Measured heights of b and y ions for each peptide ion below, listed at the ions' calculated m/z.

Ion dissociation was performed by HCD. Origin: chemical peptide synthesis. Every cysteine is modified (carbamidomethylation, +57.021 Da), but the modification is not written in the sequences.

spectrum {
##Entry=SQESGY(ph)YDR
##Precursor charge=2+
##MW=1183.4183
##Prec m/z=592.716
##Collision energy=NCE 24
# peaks
  175.119 (8) "y1"
  216.098 (100) "b2"
  290.146 (3) "y2"
  345.140 (30) "b3"
  377.134 (2) "y5(2+)"
  420.650 (4) "y6(2+)"
  432.173 (7) "b4"
  453.209 (7) "y3"
  485.171 (5) "y7(2+)"
  549.200 (7) "y8(2+)"
  696.239 (6) "y4"
  732.224 (2) "b6"
  753.260 (30) "y5"
  840.292 (69) "y6"
  969.335 (78) "y7"
}

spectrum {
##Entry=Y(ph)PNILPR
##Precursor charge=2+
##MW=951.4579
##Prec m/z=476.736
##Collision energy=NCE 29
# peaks
  175.119 (11) "y1"
  272.172 (65) "y2"
  306.695 (3) "y5(2+)"
  341.090 (30) "b2"
  355.221 (95) "y6(2+)"
  385.256 (100) "y3"
  455.133 (11) "b3"
  498.340 (43) "y4"
  568.217 (20) "b4"
  612.383 (76) "y5"
  681.301 (6) "b5"
  709.436 (13) "y6"
}

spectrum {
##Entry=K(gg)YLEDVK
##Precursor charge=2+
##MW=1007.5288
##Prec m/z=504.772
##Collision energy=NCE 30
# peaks
  147.113 (36) "y1"
  246.181 (100) "y2"
  361.208 (11) "y3"
  406.208 (14) "b2"
  490.251 (16) "y4"
  519.293 (13) "b3"
  603.335 (48) "y5"
  648.335 (4) "b4"
  763.362 (25) "b5"
  766.398 (25) "y6"
  862.430 (5) "b6"
}